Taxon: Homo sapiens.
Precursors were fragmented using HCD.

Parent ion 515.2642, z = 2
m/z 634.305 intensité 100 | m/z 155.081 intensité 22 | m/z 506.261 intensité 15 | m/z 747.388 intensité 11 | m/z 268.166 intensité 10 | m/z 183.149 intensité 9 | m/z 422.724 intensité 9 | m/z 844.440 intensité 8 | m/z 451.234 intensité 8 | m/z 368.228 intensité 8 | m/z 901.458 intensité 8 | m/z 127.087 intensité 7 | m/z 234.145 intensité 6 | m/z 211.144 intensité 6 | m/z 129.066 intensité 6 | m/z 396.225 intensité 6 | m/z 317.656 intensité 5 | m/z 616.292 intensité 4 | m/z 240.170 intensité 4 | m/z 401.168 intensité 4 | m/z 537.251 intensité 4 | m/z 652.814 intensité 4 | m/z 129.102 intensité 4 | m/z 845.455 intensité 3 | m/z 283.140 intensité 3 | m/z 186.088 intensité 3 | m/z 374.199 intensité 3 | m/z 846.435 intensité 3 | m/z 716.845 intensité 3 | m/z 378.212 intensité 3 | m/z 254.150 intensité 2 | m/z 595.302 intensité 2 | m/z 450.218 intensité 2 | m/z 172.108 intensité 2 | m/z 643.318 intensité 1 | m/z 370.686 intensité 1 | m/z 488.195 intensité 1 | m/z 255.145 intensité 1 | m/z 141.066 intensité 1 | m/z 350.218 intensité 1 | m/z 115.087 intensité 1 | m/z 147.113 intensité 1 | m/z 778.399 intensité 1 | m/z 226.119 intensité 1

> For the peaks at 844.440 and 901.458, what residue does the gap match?
They sit 57.018 apart, and that matches glycine (G) (residue mass 57.021).

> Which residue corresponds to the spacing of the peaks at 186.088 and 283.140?
The residue matching the gap of 97.052 is proline (P), residue mass 97.053.

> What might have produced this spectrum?
GAGPLPSSESK (prob. 99%)

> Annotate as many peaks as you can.
y6: 634.305
int(GP): 155.081
precursor-H2O++: 506.261
y7: 747.388
int(GPL): 268.166
int(PL-CO): 183.149
y8++: 422.724
y8: 844.440
y9++: 451.234
a5: 368.228
y9: 901.458
int(GP-CO): 127.087
y2: 234.145
int(PL): 211.144
b2: 129.066
b5: 396.225
y6++: 317.656
y6-H2O: 616.292
int(PSSE): 401.168
y5: 537.251
y1-H2O: 129.102
b4: 283.140
b3: 186.088
y7++: 374.199
b5-H2O: 378.212
y4: 450.218
int(PSSES): 488.195
a4: 255.145
y1: 147.113
int(AGP): 226.119